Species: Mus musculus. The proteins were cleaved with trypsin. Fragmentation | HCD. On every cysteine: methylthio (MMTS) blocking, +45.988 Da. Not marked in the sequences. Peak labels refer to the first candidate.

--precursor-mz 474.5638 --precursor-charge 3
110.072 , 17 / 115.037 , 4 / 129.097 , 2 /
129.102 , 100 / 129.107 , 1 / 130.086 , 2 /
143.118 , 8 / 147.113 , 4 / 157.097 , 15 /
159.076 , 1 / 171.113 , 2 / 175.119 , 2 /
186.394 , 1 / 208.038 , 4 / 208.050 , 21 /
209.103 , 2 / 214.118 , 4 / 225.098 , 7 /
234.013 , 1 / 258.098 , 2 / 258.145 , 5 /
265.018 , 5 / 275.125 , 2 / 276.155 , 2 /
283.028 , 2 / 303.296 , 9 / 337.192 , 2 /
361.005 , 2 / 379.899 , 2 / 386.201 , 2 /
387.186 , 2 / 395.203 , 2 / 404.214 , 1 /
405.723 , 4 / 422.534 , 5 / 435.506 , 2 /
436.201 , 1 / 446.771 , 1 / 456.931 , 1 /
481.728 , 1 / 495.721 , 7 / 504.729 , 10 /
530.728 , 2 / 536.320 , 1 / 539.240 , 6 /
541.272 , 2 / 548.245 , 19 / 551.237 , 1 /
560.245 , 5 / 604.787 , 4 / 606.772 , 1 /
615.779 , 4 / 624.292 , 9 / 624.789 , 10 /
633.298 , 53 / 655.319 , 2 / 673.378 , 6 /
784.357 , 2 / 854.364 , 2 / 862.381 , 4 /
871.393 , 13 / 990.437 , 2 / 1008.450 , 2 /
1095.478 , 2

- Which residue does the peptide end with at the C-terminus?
  The residue is lysine (K).

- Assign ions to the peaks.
  - a(2), 129.102
- y(11) 2+, 633.298
- y(9) 2+, 548.245
- Imm-H, 110.072
- b(2), 157.097
- y(7), 871.393
- y(8) 2+, 504.729
- y(11)-NH3 2+, 624.789
- y(11)-H2O 2+, 624.292
- internal-GL-CO, 143.118
- y(8)-H2O 2+, 495.721
- internal-SH, 225.098
- y(9)-H2O 2+, 539.240
- y(2)-H2O, 258.145
- y(11) 3+, 422.534
- b(3), 214.118
- y(1), 147.113
- y(10) 2+, 604.787
- y(9), 1095.478
- y(7)-NH3, 854.364
- y(1)-NH3, 130.086
- internal-GLSH, 395.203
- y(3)-H2O, 386.201
- y(2), 276.155
- y(6), 784.357
- y(8)-H2O, 990.437
- internal-GL, 171.113
- y(8), 1008.450
- y(4), 541.272
- y(3)-NH3, 387.186
- y(5), 655.319
- y(3), 404.214
- y(7) 2+, 436.201

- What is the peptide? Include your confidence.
  1. GVGLSHSENHQEK 99%